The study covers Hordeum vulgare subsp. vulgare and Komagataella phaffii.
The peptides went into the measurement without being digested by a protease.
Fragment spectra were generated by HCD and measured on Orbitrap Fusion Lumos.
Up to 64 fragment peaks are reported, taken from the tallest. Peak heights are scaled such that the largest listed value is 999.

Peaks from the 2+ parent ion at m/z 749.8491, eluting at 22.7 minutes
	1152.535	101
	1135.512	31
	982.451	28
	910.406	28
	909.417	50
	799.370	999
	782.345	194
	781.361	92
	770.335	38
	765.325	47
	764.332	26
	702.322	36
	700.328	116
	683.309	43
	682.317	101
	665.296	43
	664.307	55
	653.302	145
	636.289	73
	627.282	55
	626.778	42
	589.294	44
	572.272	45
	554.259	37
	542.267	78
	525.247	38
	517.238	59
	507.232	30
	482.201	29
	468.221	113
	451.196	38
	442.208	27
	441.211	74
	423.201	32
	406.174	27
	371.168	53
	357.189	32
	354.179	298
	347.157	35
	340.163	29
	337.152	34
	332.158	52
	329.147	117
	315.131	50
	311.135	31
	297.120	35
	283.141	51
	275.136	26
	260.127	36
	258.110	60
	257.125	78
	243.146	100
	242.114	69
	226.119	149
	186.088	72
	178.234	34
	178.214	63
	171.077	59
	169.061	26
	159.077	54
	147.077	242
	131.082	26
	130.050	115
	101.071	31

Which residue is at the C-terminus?
Glutamine (Q).

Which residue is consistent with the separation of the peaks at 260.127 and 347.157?
Spacing 87.030 -> serine (S), residue mass 87.032.

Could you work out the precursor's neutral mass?
Using (m/z − 1.00728) × 2, the mass is 1497.684 Da.

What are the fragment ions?
799.370: y8
354.179: int(PQQ)
147.077: y1
782.345: y8-NH3
226.119: int(PQ)
329.147: b4-H2O
700.328: b7
130.050: y1-NH3
468.221: int(PGQGQ)
682.317: b7-H2O
1152.535: y11
257.125: y2-H2O
441.211: int(SPQQ)
186.088: int(GQ)
242.114: b3-H2O
258.110: y2-NH3
517.238: y5
159.077: b2
371.168: int(GQGQ)
332.158: y3
283.141: int(QPG)
315.131: y3-NH3
572.272: b6
525.247: int(PGQGQG)
554.259: b6-H2O
702.322: y7
260.127: b3
347.157: b4
101.071: Q immonium
1135.512: y11-NH3
340.163: int(PGQG)
910.406: y9-NH3
442.208: y4-H2O
275.136: y2
131.082: a2

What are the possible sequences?
1. SATSPQQPGQGQGQQ, 0.99

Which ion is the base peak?
The peak at m/z 799.370 is assigned to y8, which represents the last 8 residues (PGQGQGQQ), charge 1+.

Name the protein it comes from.
D hordein (A0A8I6WKF6, Hordeum vulgare), residues 229 to 243 (not unique: other genes encoding it, 2).